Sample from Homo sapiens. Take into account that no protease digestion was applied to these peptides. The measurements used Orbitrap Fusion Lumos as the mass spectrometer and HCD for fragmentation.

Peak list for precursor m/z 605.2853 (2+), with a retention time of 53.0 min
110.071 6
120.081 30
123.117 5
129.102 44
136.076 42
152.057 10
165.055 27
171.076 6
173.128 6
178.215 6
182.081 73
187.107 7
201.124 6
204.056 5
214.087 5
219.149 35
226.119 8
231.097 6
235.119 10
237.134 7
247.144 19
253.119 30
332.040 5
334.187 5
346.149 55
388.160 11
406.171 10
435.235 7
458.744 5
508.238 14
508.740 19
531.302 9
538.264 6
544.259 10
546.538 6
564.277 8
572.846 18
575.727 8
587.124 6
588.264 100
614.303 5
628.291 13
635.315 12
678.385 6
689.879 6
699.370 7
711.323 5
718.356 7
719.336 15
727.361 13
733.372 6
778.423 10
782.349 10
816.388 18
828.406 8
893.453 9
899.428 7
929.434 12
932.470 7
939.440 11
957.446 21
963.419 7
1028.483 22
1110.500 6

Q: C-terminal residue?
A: Y, tyrosine.

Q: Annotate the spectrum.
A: 110.07 -> immonium H | 120.08 -> immonium F | 136.08 -> immonium Y | 173.13 -> int. VT-CO | 182.08 -> y1 | 201.12 -> int. VT | 219.15 -> a2 | 231.10 -> int. TE | 235.12 -> int. PH | 237.13 -> int. HV | 247.14 -> b2 | 253.12 -> y2 | 334.19 -> int. PHV | 435.24 -> int. PHVT | 564.28 -> int. PHVTE | 628.29 -> b5 | 635.32 -> int. PHVTEA | 699.37 -> a6 | 719.34 -> y6 | 727.36 -> b6 | 816.39 -> y7 | 828.41 -> b7 | 893.45 -> b8-CH4SO | 899.43 -> y8-CH4SO | 939.44 -> b8-H2O | 957.45 -> b8 | 963.42 -> y8 | 1028.48 -> b9 | 1110.50 -> y9

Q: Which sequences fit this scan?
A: VFM(+15.99)PHVTEAY, 99%

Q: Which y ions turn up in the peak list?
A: y1, y2, y6, y7, y8 and y9.

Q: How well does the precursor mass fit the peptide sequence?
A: Calculated m/z 605.2841 implies an error of +2.0 ppm.